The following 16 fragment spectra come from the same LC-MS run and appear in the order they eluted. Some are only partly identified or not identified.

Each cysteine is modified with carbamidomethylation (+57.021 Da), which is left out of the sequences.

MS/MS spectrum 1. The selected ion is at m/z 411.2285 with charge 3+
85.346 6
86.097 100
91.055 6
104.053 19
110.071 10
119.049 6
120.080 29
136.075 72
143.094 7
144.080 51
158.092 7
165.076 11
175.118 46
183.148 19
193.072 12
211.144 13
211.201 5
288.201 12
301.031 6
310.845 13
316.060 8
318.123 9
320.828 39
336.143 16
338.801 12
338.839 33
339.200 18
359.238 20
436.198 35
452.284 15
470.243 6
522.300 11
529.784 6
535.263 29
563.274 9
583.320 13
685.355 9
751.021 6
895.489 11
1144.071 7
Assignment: LPIQMIVTCR with an M+1 precursor 0.99
Modifications: only the fixed ones
Calculated monoisotopic mass: 1229.6624 Da
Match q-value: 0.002
Protein match: Pyruvate:ferredoxin oxidoreductase alpha subunit (porA, A0A0K2G8Q9)
Peak identities: 86.097 -> immonium L/I | 104.053 -> immonium M | 158.092 -> y1-NH3 | 175.118 -> y1 | 183.148 -> a2 | 211.144 -> b2 | 318.123 -> y2-NH3 | 339.200 -> int. PIQ | 436.198 -> y3 | 452.284 -> b4 | 470.243 -> int. PIQM | 535.263 -> y4 | 583.320 -> b5

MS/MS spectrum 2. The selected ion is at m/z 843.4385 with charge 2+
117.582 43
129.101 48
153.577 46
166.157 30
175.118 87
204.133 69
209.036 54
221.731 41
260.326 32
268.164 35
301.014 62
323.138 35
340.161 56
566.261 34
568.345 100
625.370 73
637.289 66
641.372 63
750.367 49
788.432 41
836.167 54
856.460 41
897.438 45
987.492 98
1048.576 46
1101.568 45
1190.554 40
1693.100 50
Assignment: EALDHAIFYGPPGLGK with an M+1 precursor 0.90
Modifications: none
Calculated monoisotopic mass: 1683.8621 Da
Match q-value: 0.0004
Protein match: Holliday junction branch migration complex subunit RuvB (ruvB, A0A0K2G7E4)
Peak identities: 129.101 -> y1-H2O | 204.133 -> y2 | 268.164 -> int. PGL | 566.261 -> b5 | 568.345 -> y6 | 625.370 -> y7 | 637.289 -> b6 | 750.367 -> b7 | 788.432 -> y8 | 897.438 -> b8 | 1048.576 -> y10

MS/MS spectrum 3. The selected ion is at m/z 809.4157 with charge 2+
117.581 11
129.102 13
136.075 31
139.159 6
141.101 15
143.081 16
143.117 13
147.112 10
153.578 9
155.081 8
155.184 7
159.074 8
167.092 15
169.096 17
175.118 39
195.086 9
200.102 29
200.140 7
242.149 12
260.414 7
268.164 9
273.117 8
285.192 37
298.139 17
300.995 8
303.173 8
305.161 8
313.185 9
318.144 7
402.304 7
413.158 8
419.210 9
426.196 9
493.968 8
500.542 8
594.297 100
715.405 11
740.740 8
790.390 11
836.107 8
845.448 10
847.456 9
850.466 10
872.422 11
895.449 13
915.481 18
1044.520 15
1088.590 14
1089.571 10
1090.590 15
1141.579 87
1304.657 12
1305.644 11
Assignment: AAGLYPEAELGELQR with an M+1 precursor 0.99
Modifications: none
Calculated monoisotopic mass: 1615.8206 Da
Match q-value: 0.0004
Protein match: Penicillin-binding protein 2 (mrdA, A0A0K2G8K4)
Peak identities: 136.075 -> immonium Y | 143.081 -> b2 | 175.118 -> y1 | 200.102 -> b3 | 242.149 -> int. AGL | 285.192 -> a4 | 298.139 -> int. PEA | 303.173 -> y2 | 313.185 -> b4 | 715.405 -> y6 | 915.481 -> y8 | 1044.520 -> y9 | 1141.579 -> y10 | 1304.657 -> y11

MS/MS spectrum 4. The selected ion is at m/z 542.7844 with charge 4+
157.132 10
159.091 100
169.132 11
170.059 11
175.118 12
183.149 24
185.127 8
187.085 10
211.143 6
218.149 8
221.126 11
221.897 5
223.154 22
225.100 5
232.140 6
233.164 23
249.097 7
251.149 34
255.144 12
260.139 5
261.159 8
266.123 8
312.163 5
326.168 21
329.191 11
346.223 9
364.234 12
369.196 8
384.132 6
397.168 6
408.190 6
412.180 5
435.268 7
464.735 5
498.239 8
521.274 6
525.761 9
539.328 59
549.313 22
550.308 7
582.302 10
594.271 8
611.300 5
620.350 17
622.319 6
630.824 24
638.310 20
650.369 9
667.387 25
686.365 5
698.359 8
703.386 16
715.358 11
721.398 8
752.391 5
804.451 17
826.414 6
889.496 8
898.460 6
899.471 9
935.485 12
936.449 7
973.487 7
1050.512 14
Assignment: HLLANATWPLDMHQPLGPR with an M+1 precursor 0.99
Modifications: none
Calculated monoisotopic mass: 2166.1157 Da
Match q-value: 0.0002
Protein match: TnsA endonuclease (NITMOv2_0120, A0A0K2G6K3)
Peak identities: 157.132 -> int. LA-CO | 159.091 -> immonium W | 175.118 -> y1 | 183.149 -> int. PL-CO | 185.127 -> int. LA | 211.143 -> int. PL | 223.154 -> a2 | 251.149 -> b2 | 255.144 -> y2-NH3 | 266.123 -> int. HQ | 312.163 -> y3-NH3 | 326.168 -> int. PLD | 329.191 -> y3 | 346.223 -> b3-H2O | 364.234 -> b3 | 384.132 -> int. DMH | 435.268 -> b4 | 525.761 -> y9(2+) | 539.328 -> y5 | 549.313 -> b5 | 550.308 -> b10-H2O(2+) | 582.302 -> y10(2+) | 594.271 -> int. PLDMH | 620.350 -> b6 | 622.319 -> y11-NH3(2+) | 630.824 -> y11(2+) | 667.387 -> y6 | 703.386 -> b7-H2O | 715.358 -> y12-NH3(2+) | 721.398 -> b7 | 804.451 -> y7 | 935.485 -> y8 | 1050.512 -> y9

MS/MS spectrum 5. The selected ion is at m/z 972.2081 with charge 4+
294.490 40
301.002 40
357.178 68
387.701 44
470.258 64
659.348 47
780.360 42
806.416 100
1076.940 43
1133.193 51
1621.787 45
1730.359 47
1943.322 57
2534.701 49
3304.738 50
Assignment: DGALLINEIAPRPHNSGHYTLDACSCSQFEQQVR with an M+2 precursor 0.55; else anything else 0.45
Peak identities: 357.178 -> b4 | 470.258 -> b5 | 659.348 -> y5 | 806.416 -> y6

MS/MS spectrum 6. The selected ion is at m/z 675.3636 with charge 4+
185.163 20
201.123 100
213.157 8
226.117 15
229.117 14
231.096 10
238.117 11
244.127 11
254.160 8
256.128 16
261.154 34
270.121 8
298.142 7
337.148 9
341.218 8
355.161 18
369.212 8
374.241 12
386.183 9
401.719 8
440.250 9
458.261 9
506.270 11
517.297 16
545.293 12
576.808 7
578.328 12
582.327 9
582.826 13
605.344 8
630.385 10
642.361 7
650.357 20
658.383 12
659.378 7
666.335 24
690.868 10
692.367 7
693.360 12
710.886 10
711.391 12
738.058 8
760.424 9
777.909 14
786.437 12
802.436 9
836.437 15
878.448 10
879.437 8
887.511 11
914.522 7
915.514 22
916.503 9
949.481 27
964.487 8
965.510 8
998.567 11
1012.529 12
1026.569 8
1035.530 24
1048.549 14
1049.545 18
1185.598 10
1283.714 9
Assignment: EVSGIPRPGHIPSAIHVAWNGFLNK with an M+2 precursor 0.90
Modifications: none
Calculated monoisotopic mass: 2695.4347 Da
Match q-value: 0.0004
Protein match: Sulfurtransferase (NITMOv2_3597, A0A0K2GGM9)
Peak identities: 201.123 -> a2 | 229.117 -> b2 | 238.117 -> int. PSA-H2O | 244.127 -> y2-NH3 | 256.128 -> int. PSA | 261.154 -> y2 | 355.161 -> b4-H2O | 369.212 -> int. IPSA | 374.241 -> y3 | 506.270 -> int. PSAIH | 545.293 -> int. PRPGH | 578.328 -> y5 | 690.868 -> b14-H2O(2+) | 692.367 -> y6 | 878.448 -> y7 | 949.481 -> y8 | 1012.529 -> b10-H2O | 1048.549 -> y9 | 1049.545 -> y9+i | 1185.598 -> y10

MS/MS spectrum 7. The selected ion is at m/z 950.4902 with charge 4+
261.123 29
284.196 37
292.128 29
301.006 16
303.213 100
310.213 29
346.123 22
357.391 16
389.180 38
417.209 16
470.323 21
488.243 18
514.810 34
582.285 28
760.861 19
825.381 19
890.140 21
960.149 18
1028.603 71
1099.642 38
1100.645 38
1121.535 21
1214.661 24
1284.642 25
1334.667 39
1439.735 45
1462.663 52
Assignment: GILQYSEEPIVSIDQKGDDHSATVDAPLTSVIDKR with an M+2 precursor 0.55; else anything else 0.45
Peak identities: 284.196 -> b3 | 303.213 -> y2 | 310.213 -> int. PIV | 346.123 -> int. SEE | 514.810 -> y9(2+) | 1028.603 -> y9 | 1099.642 -> y10 | 1100.645 -> y10+i | 1214.661 -> y11 | 1284.642 -> y24(2+)

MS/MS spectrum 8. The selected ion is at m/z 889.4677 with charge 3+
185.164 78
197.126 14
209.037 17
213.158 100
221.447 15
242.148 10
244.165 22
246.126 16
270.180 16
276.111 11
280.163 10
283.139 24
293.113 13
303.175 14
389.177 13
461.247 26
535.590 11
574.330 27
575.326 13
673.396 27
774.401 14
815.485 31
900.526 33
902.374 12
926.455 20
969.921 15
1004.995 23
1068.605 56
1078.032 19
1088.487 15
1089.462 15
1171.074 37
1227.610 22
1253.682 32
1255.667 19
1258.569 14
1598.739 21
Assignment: VLIWFRPPECN(deam)GQPANLVLGQTR 0.85; else anything else 0.15
Modifications: deamidation on N11
Calculated monoisotopic mass: 2665.3799 Da
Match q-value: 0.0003
Peak identities: 185.164 -> a2 | 213.158 -> b2 | 270.180 -> int. VLG | 283.139 -> int. GQP | 461.247 -> y4 | 574.330 -> y5 | 673.396 -> y6 | 815.485 -> b6 | 900.526 -> y8 | 926.455 -> y17(2+) | 1068.605 -> y10 | 1078.032 -> y19(2+) | 1171.074 -> y20(2+) | 1227.610 -> y21(2+) | 1253.682 -> y12 | 1598.739 -> b13

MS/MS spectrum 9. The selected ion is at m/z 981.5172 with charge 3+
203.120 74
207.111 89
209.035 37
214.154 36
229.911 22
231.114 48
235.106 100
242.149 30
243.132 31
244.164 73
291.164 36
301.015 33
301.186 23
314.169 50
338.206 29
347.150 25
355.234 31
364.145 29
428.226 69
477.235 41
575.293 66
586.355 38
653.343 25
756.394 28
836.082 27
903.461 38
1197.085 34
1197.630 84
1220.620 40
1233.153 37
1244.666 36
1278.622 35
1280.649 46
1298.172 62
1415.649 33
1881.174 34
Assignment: YAIEAPVSRPDGTVQLELVQSLFHSGK with an M+1 precursor 0.90
Modifications: none
Calculated monoisotopic mass: 2940.5345 Da
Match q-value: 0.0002
Protein match: NADH-quinone oxidoreductase (nuoG, A0A0K2G7Z6)
Peak identities: 207.111 -> a2 | 235.106 -> b2 | 291.164 -> y3 | 314.169 -> int. AIE | 428.226 -> y4 | 477.235 -> b4 | 575.293 -> y5 | 903.461 -> y8 | 1197.630 -> y22(2+) | 1233.153 -> y23(2+) | 1244.666 -> y11

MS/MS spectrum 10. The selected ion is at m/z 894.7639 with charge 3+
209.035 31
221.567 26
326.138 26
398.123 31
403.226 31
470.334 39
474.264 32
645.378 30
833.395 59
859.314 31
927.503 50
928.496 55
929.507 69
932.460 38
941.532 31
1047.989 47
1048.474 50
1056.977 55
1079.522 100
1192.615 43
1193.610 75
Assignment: IQECHDWLAQAHLFVGQFYYR with an M+1 precursor 0.60; else anything else 0.40
Peak identities: 833.395 -> y6 | 932.460 -> y7 | 1079.522 -> y8 | 1192.615 -> y9 | 1193.610 -> y9+i

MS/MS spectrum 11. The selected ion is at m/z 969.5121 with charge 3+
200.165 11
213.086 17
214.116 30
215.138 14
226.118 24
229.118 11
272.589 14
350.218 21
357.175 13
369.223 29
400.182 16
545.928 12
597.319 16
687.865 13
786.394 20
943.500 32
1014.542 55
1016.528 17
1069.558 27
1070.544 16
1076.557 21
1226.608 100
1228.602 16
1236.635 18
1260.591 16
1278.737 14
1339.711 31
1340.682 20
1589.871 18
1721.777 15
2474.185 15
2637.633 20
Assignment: NVADVMRPVSPSLTVLPDAPVIQAMER with an M+1 precursor 0.90
Modifications: none
Calculated monoisotopic mass: 2904.5201 Da
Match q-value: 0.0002
Protein match: Zinc metalloprotease (NITMOv2_0527, A0A0K2G7N7)
Peak identities: 213.086 -> int. PD | 214.116 -> b2 | 215.138 -> int. LT | 400.182 -> b4 | 786.394 -> b7 | 943.500 -> y8 | 1014.542 -> y9 | 1069.558 -> b10 | 1226.608 -> y11 | 1339.711 -> y12

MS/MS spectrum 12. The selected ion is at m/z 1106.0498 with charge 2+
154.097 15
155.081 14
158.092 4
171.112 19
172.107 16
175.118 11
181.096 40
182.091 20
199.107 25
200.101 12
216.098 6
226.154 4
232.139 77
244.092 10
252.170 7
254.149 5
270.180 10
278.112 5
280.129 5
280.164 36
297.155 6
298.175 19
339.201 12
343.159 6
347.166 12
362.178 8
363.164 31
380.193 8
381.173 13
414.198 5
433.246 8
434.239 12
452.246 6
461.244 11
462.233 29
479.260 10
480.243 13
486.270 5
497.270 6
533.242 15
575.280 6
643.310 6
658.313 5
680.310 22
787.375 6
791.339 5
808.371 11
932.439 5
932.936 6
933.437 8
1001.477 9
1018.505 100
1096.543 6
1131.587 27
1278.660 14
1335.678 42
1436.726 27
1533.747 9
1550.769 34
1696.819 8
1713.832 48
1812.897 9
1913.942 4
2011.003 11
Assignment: QAPTVYNTGFLPLQFWDGR with an M+1 precursor 0.99
Modifications: none
Calculated monoisotopic mass: 2209.0956 Da
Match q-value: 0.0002
Protein match: Methylamine utilization protein MauG (ccA1, A0A0K2G8U7)
Peak identities: 158.092 -> y1-NH3 | 171.112 -> int. PT-CO | 172.107 -> a2 | 175.118 -> y1 | 181.096 -> int. PT-H2O | 182.091 -> b2-H2O | 199.107 -> int. PT | 200.101 -> b2 | 216.098 -> int. NT | 232.139 -> y2 | 278.112 -> int. YN | 280.129 -> b3-NH3 | 280.164 -> int. PTV-H2O | 297.155 -> b3 | 298.175 -> int. PTV | 339.201 -> int. PLQ | 347.166 -> y3 | 380.193 -> b4-H2O | 381.173 -> b4-NH3 | 479.260 -> b5-H2O | 480.243 -> b5-NH3 | 486.270 -> int. PLQF | 497.270 -> b5 | 533.242 -> y4 | 575.280 -> int. PTVYN | 643.310 -> b6-NH3 | 680.310 -> y5 | 787.375 -> int. PLQFWD | 791.339 -> y6-NH3 | 808.371 -> y6 | 932.439 -> b9 | 933.437 -> b9+i | 1001.477 -> y8-NH3 | 1018.505 -> y8 | 1096.543 -> prec-H2O(2+) | 1131.587 -> y9 | 1278.660 -> y10 | 1335.678 -> y11 | 1436.726 -> y12 | 1533.747 -> y13-NH3 | 1550.769 -> y13 | 1696.819 -> y14-NH3 | 1713.832 -> y14 | 1812.897 -> y15 | 1913.942 -> y16 | 2011.003 -> y17

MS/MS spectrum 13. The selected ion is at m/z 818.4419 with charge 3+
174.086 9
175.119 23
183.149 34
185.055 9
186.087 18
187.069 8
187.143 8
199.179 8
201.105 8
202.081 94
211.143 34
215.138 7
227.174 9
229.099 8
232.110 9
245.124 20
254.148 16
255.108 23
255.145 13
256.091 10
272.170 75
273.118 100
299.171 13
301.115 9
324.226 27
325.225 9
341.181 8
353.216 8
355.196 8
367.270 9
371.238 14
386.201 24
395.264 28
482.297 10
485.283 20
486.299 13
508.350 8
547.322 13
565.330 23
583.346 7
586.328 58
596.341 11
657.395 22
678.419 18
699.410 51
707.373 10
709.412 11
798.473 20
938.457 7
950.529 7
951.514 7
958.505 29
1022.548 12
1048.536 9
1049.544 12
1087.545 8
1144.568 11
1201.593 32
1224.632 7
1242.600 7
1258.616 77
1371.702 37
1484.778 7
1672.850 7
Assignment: NSALPILASTILGGGECVITNVPR with an M+1 precursor 0.99
Modifications: only the fixed ones
Calculated monoisotopic mass: 2451.3155 Da
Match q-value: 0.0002
Protein match: UDP-N-acetylglucosamine 1-carboxyvinyltransferase (murA, A0A0K2G8H1)
Peak identities: 174.086 -> a2 | 175.119 -> y1 | 183.149 -> int. LP-CO | 185.055 -> b2-NH3 | 187.069 -> int. GE | 187.143 -> int. TI-CO | 199.179 -> int. IL-CO | 202.081 -> b2 | 211.143 -> int. LP | 215.138 -> int. TI | 227.174 -> int. IL | 245.124 -> a3 | 255.108 -> b3-H2O | 255.145 -> y2-NH3 | 256.091 -> b3-NH3 | 272.170 -> y2 | 273.118 -> b3 | 301.115 -> int. GGGE | 324.226 -> int. LPI | 371.238 -> y3 | 386.201 -> b4 | 395.264 -> int. ALPI | 482.297 -> int. PILAS | 485.283 -> y4 | 583.346 -> int. PILAST | 586.328 -> y5 | 596.341 -> b6 | 699.410 -> y6 | 709.412 -> b7 | 798.473 -> y7 | 950.529 -> b10-H2O | 951.514 -> b10-NH3 | 958.505 -> y8 | 1087.545 -> y9 | 1144.568 -> y10 | 1201.593 -> y11 | 1258.616 -> y12 | 1371.702 -> y13 | 1484.778 -> y14 | 1672.850 -> y16

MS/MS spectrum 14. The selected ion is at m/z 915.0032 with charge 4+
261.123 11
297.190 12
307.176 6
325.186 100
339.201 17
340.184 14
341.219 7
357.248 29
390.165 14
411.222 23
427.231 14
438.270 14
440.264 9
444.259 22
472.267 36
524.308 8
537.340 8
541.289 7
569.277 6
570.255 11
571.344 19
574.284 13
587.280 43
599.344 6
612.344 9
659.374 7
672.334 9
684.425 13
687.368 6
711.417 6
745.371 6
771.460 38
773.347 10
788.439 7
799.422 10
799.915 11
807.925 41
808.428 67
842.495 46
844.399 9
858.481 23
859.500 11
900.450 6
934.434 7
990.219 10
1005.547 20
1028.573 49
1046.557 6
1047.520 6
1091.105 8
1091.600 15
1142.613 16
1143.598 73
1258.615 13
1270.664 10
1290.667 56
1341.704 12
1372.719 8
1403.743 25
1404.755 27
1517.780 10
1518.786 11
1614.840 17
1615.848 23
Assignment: YPELAIPQIVVNHPLLAFAQVAQHFFVATPAPR with an M+2 precursor 0.85; else anything else 0.15
Modifications: none
Calculated monoisotopic mass: 3653.9875 Da
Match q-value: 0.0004
Protein match: UDP-3-O-acylglucosamine N-acyltransferase (lpxD, A0A0K2GBE5)
Peak identities: 261.123 -> b2 | 390.165 -> b3 | 440.264 -> y4 | 574.284 -> b5 | 612.344 -> y6 | 659.374 -> a6 | 687.368 -> b6 | 711.417 -> y7 | 858.481 -> y8 | 990.219 -> y27(3+) | 1005.547 -> y9 | 1091.105 -> y20(2+) | 1091.600 -> y20(2+)+i | 1142.613 -> y10 | 1270.664 -> y11 | 1341.704 -> y12

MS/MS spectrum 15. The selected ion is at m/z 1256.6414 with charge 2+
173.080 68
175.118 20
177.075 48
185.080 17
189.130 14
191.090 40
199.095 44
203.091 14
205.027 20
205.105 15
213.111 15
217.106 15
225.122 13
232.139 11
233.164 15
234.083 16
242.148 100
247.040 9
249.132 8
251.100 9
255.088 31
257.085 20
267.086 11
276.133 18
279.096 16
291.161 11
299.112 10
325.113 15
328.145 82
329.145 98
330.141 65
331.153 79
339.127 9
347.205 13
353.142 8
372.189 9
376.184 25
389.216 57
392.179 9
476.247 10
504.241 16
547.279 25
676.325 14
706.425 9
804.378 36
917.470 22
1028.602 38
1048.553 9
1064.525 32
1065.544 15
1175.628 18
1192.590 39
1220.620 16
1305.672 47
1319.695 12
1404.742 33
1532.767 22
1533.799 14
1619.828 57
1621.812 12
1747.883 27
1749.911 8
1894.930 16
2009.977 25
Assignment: LQFIDFQSQVIQFIQEAETAR with an M+1 precursor 0.99
Modifications: none
Calculated monoisotopic mass: 2510.2805 Da
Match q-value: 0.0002
Protein match: Putative Outer membrane protein TolC (NITMOv2_2412, A0A0K2GDZ7)
Peak identities: 175.118 -> y1 | 225.122 -> b2-NH3 | 242.148 -> b2 | 329.145 -> int. QEA | 347.205 -> y3 | 372.189 -> b3-NH3 | 376.184 -> int. FID | 389.216 -> b3 | 476.247 -> y4 | 504.241 -> int. QFID | 547.279 -> y5 | 676.325 -> y6 | 804.378 -> y7 | 917.470 -> y8 | 1064.525 -> y9 | 1192.590 -> y10 | 1305.672 -> y11 | 1319.695 -> b11 | 1404.742 -> y12 | 1619.828 -> y14 | 1747.883 -> y15 | 2009.977 -> y17

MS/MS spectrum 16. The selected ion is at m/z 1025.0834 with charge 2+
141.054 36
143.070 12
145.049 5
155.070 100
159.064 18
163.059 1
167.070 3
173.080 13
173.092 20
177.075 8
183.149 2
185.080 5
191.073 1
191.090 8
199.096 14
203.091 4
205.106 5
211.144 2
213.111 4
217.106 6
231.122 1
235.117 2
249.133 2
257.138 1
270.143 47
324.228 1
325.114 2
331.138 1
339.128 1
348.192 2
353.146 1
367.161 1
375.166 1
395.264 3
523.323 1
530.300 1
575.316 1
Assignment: ALYVGAPLLAIGTYLM(ox)LPPG with an M+3 precursor 0.25; else anything else 0.75
Peak identities: 173.092 -> y2 | 270.143 -> y3 | 324.228 -> int. PLL | 348.192 -> b3 | 395.264 -> int. APLL | 575.316 -> b6

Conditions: The sample was taken from Nitrospira moscoviensis. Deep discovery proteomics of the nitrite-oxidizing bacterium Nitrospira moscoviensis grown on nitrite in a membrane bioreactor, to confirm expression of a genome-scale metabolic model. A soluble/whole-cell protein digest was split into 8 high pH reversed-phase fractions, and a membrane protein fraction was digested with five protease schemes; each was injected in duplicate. Recorded for this sample: run type: fraction series; strain: M-1; genome: NZ_CP011801.1; material: cells; medium: NOB mineral salts medium with nitrite; setting: membrane bioreactor, steady state; extract: soluble protein fraction, high pH reversed-phase fractionated; fraction: high pH fraction 8. Cleavage enzyme: trypsin. Acquired on Q Exactive.